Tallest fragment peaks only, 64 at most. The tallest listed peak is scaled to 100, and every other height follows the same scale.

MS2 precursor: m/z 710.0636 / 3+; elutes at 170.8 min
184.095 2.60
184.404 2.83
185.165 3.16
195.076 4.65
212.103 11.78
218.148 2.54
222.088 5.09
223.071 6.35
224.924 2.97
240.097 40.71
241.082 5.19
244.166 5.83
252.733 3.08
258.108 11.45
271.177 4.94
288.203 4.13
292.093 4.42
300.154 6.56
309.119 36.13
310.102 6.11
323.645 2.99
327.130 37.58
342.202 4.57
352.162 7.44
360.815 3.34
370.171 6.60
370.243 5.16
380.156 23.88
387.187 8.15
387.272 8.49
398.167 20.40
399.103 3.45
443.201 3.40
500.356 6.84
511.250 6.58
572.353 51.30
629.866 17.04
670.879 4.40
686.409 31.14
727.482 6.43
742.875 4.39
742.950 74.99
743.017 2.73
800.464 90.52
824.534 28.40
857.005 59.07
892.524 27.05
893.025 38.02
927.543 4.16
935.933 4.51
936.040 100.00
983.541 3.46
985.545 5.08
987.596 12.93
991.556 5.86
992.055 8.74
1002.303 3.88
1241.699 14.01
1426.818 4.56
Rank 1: EQSALDLIDRYPNLIVLR
Probability correct: 0.99
Error: +0.1 ppm | Intensity explained: 81% | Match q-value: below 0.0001 | Protein: Histidinol-phosphate aminotransferase (hisC, Q8KD01)
Marked peaks:
184.095 2.60 = none
184.404 2.83 = none
185.165 3.16 = none
195.076 4.65 = none
212.103 11.78 = internal PN
218.148 2.54 = none
222.088 5.09 = none
223.071 6.35 = none
224.924 2.97 = none
240.097 40.71 = b2-18
241.082 5.19 = b2-17
244.166 5.83 = none
252.733 3.08 = none
258.108 11.45 = b2
271.177 4.94 = y2-17
288.203 4.13 = y2
292.093 4.42 = none
300.154 6.56 = internal ALD
309.119 36.13 = none
310.102 6.11 = none
323.645 2.99 = none
327.130 37.58 = b3-18
342.202 4.57 = internal LDL
352.162 7.44 = none
360.815 3.34 = none
370.171 6.60 = none
370.243 5.16 = y3-17
380.156 23.88 = none
387.187 8.15 = internal SALD
387.272 8.49 = y3
398.167 20.40 = b4-18
399.103 3.45 = none
443.201 3.40 = none
500.356 6.84 = y4
511.250 6.58 = b5-18
572.353 51.30 = y9(2+)
629.866 17.04 = y10(2+)
670.879 4.40 = none
686.409 31.14 = y11(2+)
727.482 6.43 = y6
742.875 4.39 = none
742.950 74.99 = y12(2+)
743.017 2.73 = none
800.464 90.52 = y13(2+)
824.534 28.40 = y7
857.005 59.07 = y14(2+)
892.524 27.05 = y15(2+)
893.025 38.02 = y15(2+) M+1
927.543 4.16 = none
935.933 4.51 = none
936.040 100.00 = y16(2+)
983.541 3.46 = none
985.545 5.08 = none
987.596 12.93 = y8
991.556 5.86 = y17-17(2+)
992.055 8.74 = y17-17(2+) M+1
1002.303 3.88 = none
1241.699 14.01 = y10-17
1426.818 4.56 = none

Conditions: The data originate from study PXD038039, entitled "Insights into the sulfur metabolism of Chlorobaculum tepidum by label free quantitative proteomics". The sample analysed here came from Chlorobaculum tepidum TLS. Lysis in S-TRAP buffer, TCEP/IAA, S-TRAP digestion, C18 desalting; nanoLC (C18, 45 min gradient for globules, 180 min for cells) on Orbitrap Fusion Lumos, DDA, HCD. Recorded for this sample: material: whole cell lysate; time: 40 hours post incubation. Protease: trypsin. Method used for fragmentation: HCD.